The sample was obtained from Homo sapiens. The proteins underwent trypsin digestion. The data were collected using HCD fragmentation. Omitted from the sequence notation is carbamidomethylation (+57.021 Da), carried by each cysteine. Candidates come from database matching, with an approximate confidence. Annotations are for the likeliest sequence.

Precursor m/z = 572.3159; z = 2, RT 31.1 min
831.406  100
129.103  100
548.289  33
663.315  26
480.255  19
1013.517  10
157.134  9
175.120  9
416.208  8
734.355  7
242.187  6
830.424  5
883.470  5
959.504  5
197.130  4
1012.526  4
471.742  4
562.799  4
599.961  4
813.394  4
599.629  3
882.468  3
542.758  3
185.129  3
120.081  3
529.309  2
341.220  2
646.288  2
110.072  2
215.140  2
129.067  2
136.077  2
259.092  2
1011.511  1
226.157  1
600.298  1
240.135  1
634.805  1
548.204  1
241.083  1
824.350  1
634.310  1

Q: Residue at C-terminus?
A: R, that is, arginine.

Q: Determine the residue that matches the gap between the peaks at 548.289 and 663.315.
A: The match is asparagine (N) with deamidation: gap 115.026, residue mass 115.027.

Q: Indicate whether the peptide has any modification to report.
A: Yes, record deamidation on N6.

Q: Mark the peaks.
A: y1+ +R at 175.120, y4+ +MLE at 548.289, y5+ +N[+0.9840] at 663.315, y6+ +A at 734.355, y7+ +P at 831.406, y7++ at 416.208, y8+ +K at 959.504, y8++ at 480.255, b2+ +AL at 185.129, y5-NH3+ at 646.288, y7-H2O+ at 813.394, y8-NH3++ at 471.742, a2+ at 157.134, int KP at 226.157, int LK at 242.187

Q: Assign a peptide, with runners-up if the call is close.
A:
#1 ALKPAN[+0.9840]MLER 99%

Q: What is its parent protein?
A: N-alpha-acetyltransferase 15, NatA auxiliary subunit (NAA15, Q9BXJ9), residues 267 to 276.